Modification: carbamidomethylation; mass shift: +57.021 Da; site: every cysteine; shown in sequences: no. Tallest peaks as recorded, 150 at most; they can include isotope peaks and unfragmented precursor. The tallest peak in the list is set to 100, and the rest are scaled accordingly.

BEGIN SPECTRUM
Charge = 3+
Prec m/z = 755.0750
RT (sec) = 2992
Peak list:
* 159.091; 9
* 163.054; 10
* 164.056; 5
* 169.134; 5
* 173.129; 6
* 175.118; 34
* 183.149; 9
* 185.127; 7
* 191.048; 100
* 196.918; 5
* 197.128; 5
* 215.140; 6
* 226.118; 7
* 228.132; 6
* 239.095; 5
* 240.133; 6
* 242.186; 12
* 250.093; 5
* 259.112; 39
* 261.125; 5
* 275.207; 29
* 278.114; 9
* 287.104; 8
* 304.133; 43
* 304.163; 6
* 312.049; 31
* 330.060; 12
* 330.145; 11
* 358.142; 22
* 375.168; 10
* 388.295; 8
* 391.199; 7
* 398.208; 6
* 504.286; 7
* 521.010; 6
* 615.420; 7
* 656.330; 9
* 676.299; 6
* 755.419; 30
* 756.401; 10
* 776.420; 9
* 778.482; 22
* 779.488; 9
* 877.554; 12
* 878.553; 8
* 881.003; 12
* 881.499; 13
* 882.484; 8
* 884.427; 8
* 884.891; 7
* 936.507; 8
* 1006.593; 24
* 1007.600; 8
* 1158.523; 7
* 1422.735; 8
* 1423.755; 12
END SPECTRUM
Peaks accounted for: y2 275.21 | y3 388.30 | y5 615.42 | y6 778.48 | y7 877.55 | y8 1006.59 | y12 1422.74 | y15^2 881.00 | b1 191.05 | b2 304.13 | b3 375.17 | y16-17^2 936.51 | b2-64 240.13 | a1 163.05 | LA internal 185.13 | QP internal 226.12 | NI internal 228.13 | LK internal 242.19 | YN internal 278.11 | YNI internal 391.20 | y6 isotope 779.49 | y7 isotope 878.55 | y15^2 isotope 881.50 | y8 isotope 1007.60
Potential peptides:
1) [+43.0058]-M[+15.9949]LAQPLKDSDVEVYNIIKK (high, 99%)
Modified residues: carbamylation on the N-terminus and oxidation on M1; Calculated monoisotopic mass: 2262.1930 Da; Error: +4.5 ppm; Neutral mass: 2262.203 Da; Stretches of unproven order: P5-K7, D8-V11, N15-I16

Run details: Sample species: Homo sapiens. The sample: material: lung tissue; clinical group: lung squamous cell carcinoma tumor; method: label-free LC-MS/MS, Q Exactive, basic reversed-phase fractionation; fraction: bRPLC fraction 05. Proteolysis was carried out with trypsin. Note that fragmentation was by HCD.